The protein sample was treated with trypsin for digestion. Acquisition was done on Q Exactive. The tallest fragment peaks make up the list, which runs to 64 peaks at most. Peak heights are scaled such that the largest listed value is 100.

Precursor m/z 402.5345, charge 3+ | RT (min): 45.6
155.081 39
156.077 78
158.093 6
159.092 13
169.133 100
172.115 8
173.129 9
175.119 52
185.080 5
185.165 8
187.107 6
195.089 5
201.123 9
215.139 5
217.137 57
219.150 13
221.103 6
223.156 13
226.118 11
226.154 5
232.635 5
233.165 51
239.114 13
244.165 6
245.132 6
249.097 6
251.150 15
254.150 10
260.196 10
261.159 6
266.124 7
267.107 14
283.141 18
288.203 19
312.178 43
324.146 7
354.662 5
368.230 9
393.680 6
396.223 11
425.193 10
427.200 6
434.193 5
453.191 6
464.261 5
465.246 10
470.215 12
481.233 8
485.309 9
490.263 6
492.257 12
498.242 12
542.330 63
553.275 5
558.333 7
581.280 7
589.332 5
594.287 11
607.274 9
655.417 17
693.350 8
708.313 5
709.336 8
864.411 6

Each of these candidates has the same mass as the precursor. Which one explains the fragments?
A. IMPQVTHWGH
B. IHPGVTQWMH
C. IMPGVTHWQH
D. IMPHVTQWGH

The answer is C. Matches (b and y ions) = 4 for A, 2 for B, 8 for C and 4 for D.

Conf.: secure, 99%
Assignments:
156.077	y_1
159.092	W immonium
217.137	a_2
245.132	b_2
254.150	internal PGV
266.124	y_2-18
267.107	y_2-17
354.662	y_5^2
425.193	internal THW
453.191	y_3-17
470.215	y_3
481.233	y_8^2
492.257	internal PGVTH
607.274	y_4
708.313	y_5
864.411	y_7